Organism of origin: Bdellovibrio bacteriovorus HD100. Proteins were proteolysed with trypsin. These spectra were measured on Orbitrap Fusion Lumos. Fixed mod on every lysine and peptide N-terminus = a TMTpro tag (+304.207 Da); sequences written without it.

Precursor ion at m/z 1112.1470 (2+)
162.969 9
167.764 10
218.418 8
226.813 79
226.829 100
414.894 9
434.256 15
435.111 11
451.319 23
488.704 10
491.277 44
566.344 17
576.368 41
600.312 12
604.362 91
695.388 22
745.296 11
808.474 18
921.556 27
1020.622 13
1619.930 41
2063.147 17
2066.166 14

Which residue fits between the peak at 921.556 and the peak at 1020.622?
The residue mass of valine (V) is 99.068, which matches the gap of 99.066.

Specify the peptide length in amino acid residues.
15 residues in total.

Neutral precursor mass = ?
2222.279 Da, obtained as 2 × (m/z − 1.00728).

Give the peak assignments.
434.256 [b1], 451.319 [y1], 491.277 [b2], 566.344 [y2], 576.368 [a3], 600.312 [int PAGLNF], 604.362 [b3], 695.388 [y3], 808.474 [y4], 921.556 [y5], 1020.622 [y6], 1619.930 [y12]

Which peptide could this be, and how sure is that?
EGIPAGLNFVLLEDK
P(correct): 0.99